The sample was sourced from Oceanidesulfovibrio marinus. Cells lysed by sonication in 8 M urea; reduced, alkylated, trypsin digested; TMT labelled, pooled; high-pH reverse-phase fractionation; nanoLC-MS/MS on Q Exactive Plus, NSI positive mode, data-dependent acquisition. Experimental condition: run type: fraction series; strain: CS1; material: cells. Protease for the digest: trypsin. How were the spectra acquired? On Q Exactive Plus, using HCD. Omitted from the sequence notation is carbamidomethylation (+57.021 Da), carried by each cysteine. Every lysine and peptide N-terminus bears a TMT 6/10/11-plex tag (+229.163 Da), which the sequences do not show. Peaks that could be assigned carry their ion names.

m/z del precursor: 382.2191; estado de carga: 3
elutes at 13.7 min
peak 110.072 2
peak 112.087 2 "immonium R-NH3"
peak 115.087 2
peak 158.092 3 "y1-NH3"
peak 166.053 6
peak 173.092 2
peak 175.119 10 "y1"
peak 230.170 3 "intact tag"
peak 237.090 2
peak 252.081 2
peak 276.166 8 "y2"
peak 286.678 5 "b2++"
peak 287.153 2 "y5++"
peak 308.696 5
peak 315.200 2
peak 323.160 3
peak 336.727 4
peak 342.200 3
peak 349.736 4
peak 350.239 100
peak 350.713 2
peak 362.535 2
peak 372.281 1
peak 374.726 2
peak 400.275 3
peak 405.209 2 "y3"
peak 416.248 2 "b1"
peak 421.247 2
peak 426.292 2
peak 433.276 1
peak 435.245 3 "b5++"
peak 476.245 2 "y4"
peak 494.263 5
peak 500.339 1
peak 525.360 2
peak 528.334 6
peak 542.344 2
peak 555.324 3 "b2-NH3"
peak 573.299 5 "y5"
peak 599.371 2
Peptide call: WRPAETR
Match confidence: 0.99
Monoisotopic mass: 1143.6352 Da; Precursor mass error: +0.3 ppm; Bond coverage: 6 of 6; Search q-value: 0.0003; Precursor neutral mass: 1143.635 Da; Order taken from the database: none